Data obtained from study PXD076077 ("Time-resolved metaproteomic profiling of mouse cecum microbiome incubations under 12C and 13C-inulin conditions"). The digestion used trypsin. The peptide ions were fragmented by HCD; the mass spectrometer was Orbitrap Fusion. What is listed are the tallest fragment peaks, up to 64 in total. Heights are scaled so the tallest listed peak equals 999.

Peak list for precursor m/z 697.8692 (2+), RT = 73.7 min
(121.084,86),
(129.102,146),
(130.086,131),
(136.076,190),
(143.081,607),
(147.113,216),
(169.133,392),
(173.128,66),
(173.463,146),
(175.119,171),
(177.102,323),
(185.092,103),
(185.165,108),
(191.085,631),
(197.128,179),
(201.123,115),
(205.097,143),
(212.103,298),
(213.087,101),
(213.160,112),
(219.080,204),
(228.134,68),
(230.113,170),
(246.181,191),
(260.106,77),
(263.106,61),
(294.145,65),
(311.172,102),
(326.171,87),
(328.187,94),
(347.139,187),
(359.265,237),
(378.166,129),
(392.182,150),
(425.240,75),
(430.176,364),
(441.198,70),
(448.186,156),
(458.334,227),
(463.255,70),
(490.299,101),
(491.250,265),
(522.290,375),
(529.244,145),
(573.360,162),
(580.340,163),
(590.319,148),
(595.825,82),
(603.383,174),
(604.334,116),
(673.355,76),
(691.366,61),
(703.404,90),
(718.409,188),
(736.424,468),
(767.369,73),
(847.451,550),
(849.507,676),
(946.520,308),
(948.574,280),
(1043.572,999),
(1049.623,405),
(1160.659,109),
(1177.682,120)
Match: GFFPVEDLTTLR, probability 99%
Formula: C65H99N15O19
Error: -0.2 ppm
Share of listed intensity explained: 27%
Bond coverage: 8 of 11
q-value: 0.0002
Observed mass: 1393.724 Da
Marked peaks: {"175.119": "y1", "177.102": "a2", "205.097": "b2", "326.171": "int. PVE", "441.198": "int. PVED", "490.299": "y4", "522.290": "y9 2+", "595.825": "y10 2+", "603.383": "y5", "718.409": "y6", "847.451": "y7", "946.520": "y8", "1043.572": "y9"}
Probably co-isolated: SMQTVIYDVLVK (2+, m/z 698.38): y1 147.113, b2 219.080, y2 246.181, b3 347.139, y3 359.265, b4 448.186, y4 458.334, y5 573.360, y6 736.424, y7 849.507, y8 948.574, y9 1049.623, y10 1177.682